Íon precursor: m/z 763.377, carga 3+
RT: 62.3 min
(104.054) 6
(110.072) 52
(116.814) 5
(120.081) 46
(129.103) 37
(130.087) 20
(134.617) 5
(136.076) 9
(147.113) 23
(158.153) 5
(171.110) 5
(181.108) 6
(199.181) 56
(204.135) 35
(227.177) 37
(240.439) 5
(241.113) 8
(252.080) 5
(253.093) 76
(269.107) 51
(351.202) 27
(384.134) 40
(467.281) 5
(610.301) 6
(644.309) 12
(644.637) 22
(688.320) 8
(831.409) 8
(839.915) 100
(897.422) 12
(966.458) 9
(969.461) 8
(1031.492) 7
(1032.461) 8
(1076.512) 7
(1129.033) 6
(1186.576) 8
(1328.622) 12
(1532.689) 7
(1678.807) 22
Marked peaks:
104.054 → M immonium
110.072 → H immonium
120.081 → F immonium
129.103 → y1-H2O
130.087 → y1-NH3
136.076 → Y immonium
147.113 → y1
199.181 → a2
204.135 → y2
227.177 → b2
241.113 → int. MH-CO
253.093 → int. HD
269.107 → int. MH
351.202 → y3
384.134 → int. MHD
610.301 → b5
644.309 → y16+++
831.409 → y14-NH3++
839.915 → y14++
897.422 → y15++
969.461 → b16++
1031.492 → y17++
1076.512 → y9
1678.807 → y14
Suggested sequence: IIMHDPFAMRPFFGYNFGK
How sure: good, 90%
Calculated mass: 2287.1071 Da; Share of listed intensity explained: 85%; Protein match: Phosphoenolpyruvate carboxykinase, cytosolic [GTP] (PCK1, P35558); Protein positions: 474-492

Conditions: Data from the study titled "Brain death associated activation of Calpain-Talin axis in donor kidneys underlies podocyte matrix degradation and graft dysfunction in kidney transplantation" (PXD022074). The analysed material came from Homo sapiens. The study asks whether proteolytic degradation of podocyte cytoskeletal proteins in kidneys donated after brain death relates to post-transplant graft dysfunction. Pooled donor kidney biopsies from suboptimal and good outcome groups were separated by SDS-PAGE, and gel lanes were cut into slices for protein topography and migration analysis (PROTOMAP). Each pool was run in two aliquot lanes. Biopsies homogenised in RIPA with inhibitors; pools of five per outcome separated by SDS-PAGE, lanes cut into horizontal slices, in-gel reduction, alkylation and trypsin digestion; nano-UHPLC-MS/MS on Q Exactive HF, label-free. The sample: run type: fraction series; material: kidney cortex biopsy, pooled; fraction: gel slice 11. The digest was prepared with trypsin. The experiment used Q Exactive HF as its mass spectrometer.